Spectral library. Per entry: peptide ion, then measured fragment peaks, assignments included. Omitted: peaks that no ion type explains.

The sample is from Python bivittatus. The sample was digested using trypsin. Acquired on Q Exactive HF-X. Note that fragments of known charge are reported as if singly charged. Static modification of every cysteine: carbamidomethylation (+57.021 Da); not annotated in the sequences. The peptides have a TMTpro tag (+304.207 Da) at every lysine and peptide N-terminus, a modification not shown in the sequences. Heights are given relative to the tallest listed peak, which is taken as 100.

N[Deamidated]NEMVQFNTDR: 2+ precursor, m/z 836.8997
112.087, 1.4 "R-NH3 immonium"
120.081, 2.0 "F immonium"
158.092, 3.0 "y1-NH3"
175.119, 26.8 "y1"
273.119, 1.7 "y2-NH3"
290.146, 1.6 "y2"
305.214, 3.7 "tag ion"
374.167, 1.3 "y3-NH3"
391.193, 1.9 "y3"
420.241, 9.1 "b1"
488.210, 2.6 "y4-NH3"
505.237, 2.2 "y4"
534.284, 1.5 "b2"
635.278, 1.5 "y5-NH3"
635.333, 1.6 "a3"
652.305, 3.2 "y5"
663.327, 8.3 "b3"
763.338, 1.4 "y6-NH3"
766.372, 1.6 "a4"
780.364, 3.3 "y6"
794.367, 11.4 "b4"
827.893, 1.4 "prec-H2O^2"
865.439, 1.6 "a5"
879.432, 3.2 "y7"
893.435, 9.2 "b5"
1010.472, 7.4 "y8"
1021.494, 7.0 "b6"
1139.516, 2.5 "y9"
1168.560, 2.4 "b7"
1236.530, 3.4 "y10-NH3"
1253.558, 26.2 "y10"
1282.612, 1.5 "b8"
1672.791, 100.0 "prec"
Probability: 0.99

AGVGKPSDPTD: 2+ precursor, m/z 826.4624
300.119, 2.1 "PSD internal"
305.214, 11.1 "tag ion"
332.145, 8.1 "y3"
348.256, 3.1 "a1"
376.252, 13.2 "b1"
433.273, 6.3 "b2"
504.347, 4.0 "a3"
532.342, 11.0 "b3"
589.362, 3.2 "b4"
631.257, 7.0 "y6"
646.421, 4.1 "GVGK internal"
993.671, 4.2 "a5"
1021.665, 27.0 "b5"
1120.581, 5.1 "y8"
1205.750, 5.0 "b7"
1276.670, 4.0 "y10"
1302.765, 2.2 "b8-H2O"
1320.777, 100.0 "b8"
1518.875, 3.8 "b10"
1651.909, 59.6 "prec"
Probability: 0.99

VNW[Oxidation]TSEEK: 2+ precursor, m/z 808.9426
305.214, 36.3 "tag ion"
317.125, 3.5 "NW[Oxidation] internal"
376.288, 26.5 "a1"
404.283, 52.1 "b1"
451.320, 40.3 "y1"
490.331, 4.7 "a2"
518.326, 38.5 "b2"
580.362, 16.9 "y2"
692.403, 3.1 "a3"
709.405, 11.6 "y3"
720.399, 13.9 "b3"
796.436, 23.9 "y4"
821.447, 10.2 "b4"
879.473, 3.5 "y5-H2O"
890.466, 3.3 "b5-H2O"
897.483, 15.8 "y5"
908.477, 6.6 "b5"
1037.522, 14.8 "b6"
1081.547, 25.9 "y6-H2O"
1099.561, 4.9 "y6"
1166.563, 12.5 "b7"
1195.592, 4.7 "y7-H2O"
1196.577, 3.8 "y7-NH3"
1213.601, 22.7 "y7"
1616.875, 100.0 "prec"
Probability: 0.90

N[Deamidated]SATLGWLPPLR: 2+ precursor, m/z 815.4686
159.092, 3.3 "W immonium"
175.119, 8.1 "y1"
305.214, 5.1 "tag ion"
368.229, 1.5 "y3-NH3"
385.256, 1.3 "y3"
420.241, 30.8 "b1"
465.282, 15.4 "y4-NH3"
482.309, 16.6 "y4"
507.274, 1.9 "b2"
578.310, 1.3 "b3"
595.392, 2.5 "y5"
661.348, 1.0 "b4-H2O"
679.357, 2.2 "b4"
781.473, 1.2 "y6"
792.444, 3.8 "b5"
838.493, 3.3 "y7"
849.463, 6.1 "b6"
951.576, 2.6 "y8"
1007.547, 3.6 "a7"
1035.542, 7.4 "b7"
1052.625, 2.2 "y9"
1120.630, 1.4 "a8"
1123.665, 2.9 "y10"
1148.627, 8.4 "b8"
1192.680, 1.9 "y11-H2O"
1210.694, 65.3 "y11"
1629.925, 100.0 "prec"
Probability: 0.99